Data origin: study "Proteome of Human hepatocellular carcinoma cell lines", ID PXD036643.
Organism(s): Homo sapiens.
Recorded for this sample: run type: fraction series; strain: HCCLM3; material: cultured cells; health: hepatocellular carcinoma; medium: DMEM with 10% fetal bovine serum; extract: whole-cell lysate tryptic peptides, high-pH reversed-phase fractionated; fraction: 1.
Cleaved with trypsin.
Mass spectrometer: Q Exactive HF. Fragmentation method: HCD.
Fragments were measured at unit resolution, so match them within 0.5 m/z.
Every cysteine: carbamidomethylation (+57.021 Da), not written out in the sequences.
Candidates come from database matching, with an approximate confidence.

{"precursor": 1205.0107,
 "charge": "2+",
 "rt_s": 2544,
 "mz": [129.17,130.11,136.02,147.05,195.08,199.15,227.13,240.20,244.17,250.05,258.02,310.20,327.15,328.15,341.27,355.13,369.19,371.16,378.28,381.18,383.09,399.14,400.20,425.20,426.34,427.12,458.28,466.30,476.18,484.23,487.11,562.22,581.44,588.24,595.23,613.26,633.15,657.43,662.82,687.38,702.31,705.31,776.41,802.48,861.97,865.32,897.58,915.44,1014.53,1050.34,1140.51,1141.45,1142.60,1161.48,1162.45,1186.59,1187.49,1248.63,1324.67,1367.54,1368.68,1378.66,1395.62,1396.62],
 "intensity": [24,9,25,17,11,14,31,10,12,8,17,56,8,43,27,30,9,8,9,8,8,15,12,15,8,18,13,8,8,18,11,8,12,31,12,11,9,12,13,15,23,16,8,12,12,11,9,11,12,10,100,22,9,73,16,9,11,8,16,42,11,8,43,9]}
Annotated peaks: 1161.48 is b9; 310.20 is y2; 1395.62 is b11; 588.24 is y4; 136.02 is imm Y; 129.17 is y1-H2O; 147.05 is y1; 1162.45 is b9 isotope; 1324.67 is b10; 687.38 is y5; 425.20 is y3; 662.82 is b10^2; 861.97 is b14^2; 1014.53 is y8; 400.20 is b3; 657.43 is b5; 802.48 is y6; 581.44 is b9^2; 915.44 is b7; 1396.62 is b11 isotope; 1378.66 is b11-NH3; 1248.63 is y10
Candidates:
- KRDQEEEMDYAPDDVYDYK, 99%
Chemical formula: C103H149N25O40S | Calculated mass: 2408.0114 Da | Mass error: -1.9 ppm | Matched intensity: 40% | Backbone bonds with an ion: 12 of 18 | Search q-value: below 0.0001 | From protein: RNA polymerase II-associated factor 1 homolog (PAF1, Q8N7H5) | Location: 272-290 | Taxon: Homo sapiens | Observed mass: 2408.007 Da | Order not fixed by the main ion series: K1-D3, Q4-E5, M8-D9, P12-D13